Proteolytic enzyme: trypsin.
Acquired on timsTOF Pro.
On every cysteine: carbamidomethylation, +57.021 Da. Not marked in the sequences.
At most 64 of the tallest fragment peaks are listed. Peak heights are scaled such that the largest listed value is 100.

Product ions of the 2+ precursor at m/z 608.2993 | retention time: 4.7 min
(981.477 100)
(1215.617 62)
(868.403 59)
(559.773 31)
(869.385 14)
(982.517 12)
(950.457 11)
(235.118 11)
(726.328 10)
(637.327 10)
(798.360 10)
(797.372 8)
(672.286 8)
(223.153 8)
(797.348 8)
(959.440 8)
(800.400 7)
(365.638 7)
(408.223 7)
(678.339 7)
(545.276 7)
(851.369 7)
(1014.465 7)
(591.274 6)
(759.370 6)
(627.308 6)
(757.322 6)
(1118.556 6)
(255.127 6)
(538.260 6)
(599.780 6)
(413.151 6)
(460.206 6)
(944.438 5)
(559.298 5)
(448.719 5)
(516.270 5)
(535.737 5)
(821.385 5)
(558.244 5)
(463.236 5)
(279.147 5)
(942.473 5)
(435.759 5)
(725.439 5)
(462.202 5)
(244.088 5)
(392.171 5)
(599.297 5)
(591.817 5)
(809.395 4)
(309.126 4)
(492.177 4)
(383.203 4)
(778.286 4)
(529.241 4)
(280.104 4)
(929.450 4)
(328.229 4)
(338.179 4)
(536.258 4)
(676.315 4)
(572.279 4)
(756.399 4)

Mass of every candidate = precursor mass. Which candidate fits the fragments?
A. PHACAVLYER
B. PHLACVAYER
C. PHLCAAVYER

Choose B, PHLACVAYER. Totals of matched b and y ions: 4 for A, 9 for B and 6 for C.

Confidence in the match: 0.99
Fragment matches:
  235.118 b2
  538.260 y4
  559.773 y9^2
  599.297 p-H2O^2
  599.780 p-NH3^2
  637.327 y5
  678.339 b6
  797.372 y6
  851.369 y7-NH3
  868.403 y7
  981.477 y8
  1118.556 y9